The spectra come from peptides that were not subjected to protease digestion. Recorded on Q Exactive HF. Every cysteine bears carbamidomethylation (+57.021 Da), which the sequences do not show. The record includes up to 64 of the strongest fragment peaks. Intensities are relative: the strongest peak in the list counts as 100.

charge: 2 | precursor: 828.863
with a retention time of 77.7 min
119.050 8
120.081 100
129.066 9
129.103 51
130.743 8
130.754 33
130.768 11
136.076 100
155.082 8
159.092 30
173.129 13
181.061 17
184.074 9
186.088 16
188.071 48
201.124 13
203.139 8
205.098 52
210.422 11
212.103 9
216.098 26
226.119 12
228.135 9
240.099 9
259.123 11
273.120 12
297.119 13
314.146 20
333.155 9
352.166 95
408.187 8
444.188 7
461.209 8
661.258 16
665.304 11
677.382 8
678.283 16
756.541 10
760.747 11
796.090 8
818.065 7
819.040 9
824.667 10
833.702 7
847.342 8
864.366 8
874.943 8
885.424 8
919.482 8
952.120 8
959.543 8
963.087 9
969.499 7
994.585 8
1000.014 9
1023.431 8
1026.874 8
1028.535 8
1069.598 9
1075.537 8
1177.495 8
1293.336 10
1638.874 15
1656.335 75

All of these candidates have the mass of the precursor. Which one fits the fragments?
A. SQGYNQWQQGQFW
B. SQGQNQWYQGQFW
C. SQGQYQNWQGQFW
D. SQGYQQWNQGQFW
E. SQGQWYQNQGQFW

A, namely SQGYNQWQQGQFW. Compare the matched b and y ions: 8 for A, 6 for B, 6 for C, 6 for D and 6 for E.

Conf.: confident
Fragment assignments: 120.08 is immonium F, 136.08 is immonium Y, 159.09 is immonium W, 186.09 is QG internal, 205.10 is y(1), 216.10 is b(2), 273.12 is b(3), 314.15 is QQG internal, 333.16 is GQF internal, 352.17 is y(2), 661.26 is b(6)-NH3, 665.30 is y(5), 678.28 is b(6), 847.34 is b(7)-NH3, 864.37 is b(7), 1177.50 is b(10)